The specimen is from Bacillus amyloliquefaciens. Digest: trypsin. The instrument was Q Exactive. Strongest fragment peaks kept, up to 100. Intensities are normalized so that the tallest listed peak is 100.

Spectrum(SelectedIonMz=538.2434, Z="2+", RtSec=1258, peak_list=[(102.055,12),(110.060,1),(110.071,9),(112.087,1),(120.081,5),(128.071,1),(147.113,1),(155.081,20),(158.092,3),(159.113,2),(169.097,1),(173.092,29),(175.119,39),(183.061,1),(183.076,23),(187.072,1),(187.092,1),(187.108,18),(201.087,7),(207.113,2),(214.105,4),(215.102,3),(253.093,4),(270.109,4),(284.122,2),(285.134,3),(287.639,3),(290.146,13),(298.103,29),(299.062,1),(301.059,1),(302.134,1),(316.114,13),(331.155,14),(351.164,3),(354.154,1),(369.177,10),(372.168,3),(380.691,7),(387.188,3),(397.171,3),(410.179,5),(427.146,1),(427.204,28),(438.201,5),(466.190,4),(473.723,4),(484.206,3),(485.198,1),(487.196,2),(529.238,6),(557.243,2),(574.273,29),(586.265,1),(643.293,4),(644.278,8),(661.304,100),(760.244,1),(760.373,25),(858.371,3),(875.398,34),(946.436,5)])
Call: EADVSFHDR (99%)
Theoretical neutral mass: 1074.4730 Da | Precursor error: -0.7 ppm | Backbone bonds with an ion: 8 of 8 | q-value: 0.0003 | Order not fixed by the main ion series: none
Assigned peaks: 102.055: a1, 110.071: H immonium, 112.087: R-NH3 immonium, 120.081: F immonium, 158.092: y1-NH3, 159.113: int. VS-CO, 169.097: int. VS-H2O, 173.092: a2, 175.119: y1, 183.076: b2-H2O, 187.072: int. AD, 187.108: int. VS, 201.087: b2, 215.102: int. DV, 253.093: int. HD, 284.122: int. DVS-H2O, 285.134: int. FH, 287.639: y4^2, 290.146: y2, 298.103: b3-H2O, 302.134: int. DVS, 316.114: b3, 331.155: y5^2, 354.154: int. SFH-H2O, 372.168: int. SFH, 380.691: y6^2, 397.171: b4-H2O, 410.179: y3-NH3, 427.204: y3, 438.201: y7^2, 473.723: y8^2, 484.206: b5-H2O, 487.196: int. SFHD, 529.238: precursor-H2O^2, 557.243: y4-NH3, 574.273: y4, 643.293: y5-H2O, 644.278: y5-NH3, 661.304: y5, 760.373: y6, 858.371: y7-NH3, 875.398: y7, 946.436: y8